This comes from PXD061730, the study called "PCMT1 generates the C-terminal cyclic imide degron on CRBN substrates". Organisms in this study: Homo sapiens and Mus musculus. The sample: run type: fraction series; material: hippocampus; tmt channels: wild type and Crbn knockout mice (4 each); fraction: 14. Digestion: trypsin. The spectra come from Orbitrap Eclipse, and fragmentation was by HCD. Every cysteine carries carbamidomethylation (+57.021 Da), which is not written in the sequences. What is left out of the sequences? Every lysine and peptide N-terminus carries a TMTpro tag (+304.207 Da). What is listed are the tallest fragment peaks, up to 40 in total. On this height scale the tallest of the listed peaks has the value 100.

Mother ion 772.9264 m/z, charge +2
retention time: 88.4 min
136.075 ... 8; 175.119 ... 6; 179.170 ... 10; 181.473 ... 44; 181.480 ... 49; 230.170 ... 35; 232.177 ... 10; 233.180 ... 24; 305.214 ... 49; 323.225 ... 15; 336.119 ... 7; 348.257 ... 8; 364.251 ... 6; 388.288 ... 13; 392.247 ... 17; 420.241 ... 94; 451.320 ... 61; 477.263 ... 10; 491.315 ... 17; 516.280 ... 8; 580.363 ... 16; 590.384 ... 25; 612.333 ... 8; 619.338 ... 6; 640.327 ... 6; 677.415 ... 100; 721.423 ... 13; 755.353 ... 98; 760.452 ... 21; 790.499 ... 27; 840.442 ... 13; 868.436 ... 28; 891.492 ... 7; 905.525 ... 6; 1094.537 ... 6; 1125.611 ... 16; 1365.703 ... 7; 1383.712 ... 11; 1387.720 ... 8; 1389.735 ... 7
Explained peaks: y1 at 451.320, y2 at 580.363, y3 at 677.415, y4 at 790.499, y5 at 905.525, y7 at 1125.611, b1 at 420.241, b2 at 477.263, b3 at 640.327, b4 at 755.353, b5 at 868.436, b7 at 1094.537, a1 at 392.247, a3 at 612.333, a5 at 840.442, GYD internal at 336.119, immonium Y at 136.075, whole tag at 305.214
Candidate: N[+0.9840]GYDLPEK (prob. 0.99)
Mods: deamidation on N1
Precursor mass error: +0.2 ppm
Intensity explained: 62%
Backbone bonds with an ion: 7 of 7
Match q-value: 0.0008